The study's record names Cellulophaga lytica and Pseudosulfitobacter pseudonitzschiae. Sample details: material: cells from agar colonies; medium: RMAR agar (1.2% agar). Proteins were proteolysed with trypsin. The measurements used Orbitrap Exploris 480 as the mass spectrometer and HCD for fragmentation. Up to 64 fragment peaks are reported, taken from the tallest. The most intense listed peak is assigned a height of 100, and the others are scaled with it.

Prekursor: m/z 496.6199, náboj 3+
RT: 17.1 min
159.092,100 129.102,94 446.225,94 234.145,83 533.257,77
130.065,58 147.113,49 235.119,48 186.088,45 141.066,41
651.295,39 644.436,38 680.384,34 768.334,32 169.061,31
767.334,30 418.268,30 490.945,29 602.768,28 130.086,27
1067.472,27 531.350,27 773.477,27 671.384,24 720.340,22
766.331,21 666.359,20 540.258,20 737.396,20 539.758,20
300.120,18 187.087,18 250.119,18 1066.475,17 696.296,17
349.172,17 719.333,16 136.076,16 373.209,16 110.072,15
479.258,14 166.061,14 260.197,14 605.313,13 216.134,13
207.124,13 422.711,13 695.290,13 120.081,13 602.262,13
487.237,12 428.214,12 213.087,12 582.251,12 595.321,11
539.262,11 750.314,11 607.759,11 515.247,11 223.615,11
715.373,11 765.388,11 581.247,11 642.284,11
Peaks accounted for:
y_1-H2O+: 129.102
y_1-NH3+: 130.086
y_1+: 147.113
b_2+: 216.134
y_2+: 260.197
y_4+: 418.268
b_7++: 422.711
b_8++: 479.258
parent-NH3+++: 490.945
y_5+: 531.350
y_6+: 644.436
y_12++: 680.384
b_6+: 715.373
y_7+: 773.477
Assignment: KSQENKELISALK (high, 99%)
Molecular formula: C64H114N18O22; Theoretical neutral mass: 1486.8355 Da; Mass error: +1.6 ppm; Species: Cellulophaga lytica; Order taken from the database: Q3-K6, S10-A11
Likely interfering peptide: ANPHSMGAWSPDSK/3 at m/z 495.56, with b_2+ 186.088, y_2+ 234.145, y_3+ 349.172, y_4+ 446.225, y_5+ 533.257, b_7+ 695.290, y_6+ 719.333, b_8+ 766.331